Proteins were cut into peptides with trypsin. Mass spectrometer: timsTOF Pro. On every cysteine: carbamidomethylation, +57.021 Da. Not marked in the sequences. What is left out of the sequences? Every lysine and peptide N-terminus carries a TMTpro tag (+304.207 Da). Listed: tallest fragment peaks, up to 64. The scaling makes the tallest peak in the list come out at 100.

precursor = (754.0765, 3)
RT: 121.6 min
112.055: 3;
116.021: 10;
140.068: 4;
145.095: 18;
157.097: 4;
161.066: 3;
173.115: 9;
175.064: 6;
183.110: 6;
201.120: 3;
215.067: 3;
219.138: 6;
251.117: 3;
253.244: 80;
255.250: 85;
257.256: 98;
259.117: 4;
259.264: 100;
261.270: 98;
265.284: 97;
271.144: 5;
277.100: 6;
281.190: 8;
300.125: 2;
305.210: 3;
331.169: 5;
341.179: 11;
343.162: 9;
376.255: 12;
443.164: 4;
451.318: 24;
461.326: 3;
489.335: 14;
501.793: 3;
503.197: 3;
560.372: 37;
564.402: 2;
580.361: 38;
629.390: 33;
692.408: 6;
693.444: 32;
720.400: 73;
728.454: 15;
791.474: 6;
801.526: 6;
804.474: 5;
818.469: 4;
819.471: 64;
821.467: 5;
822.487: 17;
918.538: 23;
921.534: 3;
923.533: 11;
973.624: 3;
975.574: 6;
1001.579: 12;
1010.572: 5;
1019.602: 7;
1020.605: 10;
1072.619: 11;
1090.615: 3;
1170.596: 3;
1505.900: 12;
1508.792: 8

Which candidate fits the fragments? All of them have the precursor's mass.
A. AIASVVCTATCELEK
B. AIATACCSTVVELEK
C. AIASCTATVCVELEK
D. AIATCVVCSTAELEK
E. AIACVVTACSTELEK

E, sequence AIACVVTACSTELEK. Matched b and y ions by option: 7 for A, 7 for B, 7 for C, 10 for D and 14 for E.

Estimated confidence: near certain
Peak labels: 451.318 is y1 | 580.361 is y2 | 693.444 is y3 | 822.487 is y4 | 923.533 is y5 | 1010.572 is y6 | 1170.596 is y7 | 376.255 is b1 | 489.335 is b2 | 560.372 is b3 | 720.400 is b4 | 819.471 is b5 | 918.538 is b6 | 1090.615 is b8 | 804.474 is y4-H2O | 1001.579 is b7-H2O | 1072.619 is b8-H2O | 692.408 is a4 | 791.474 is a5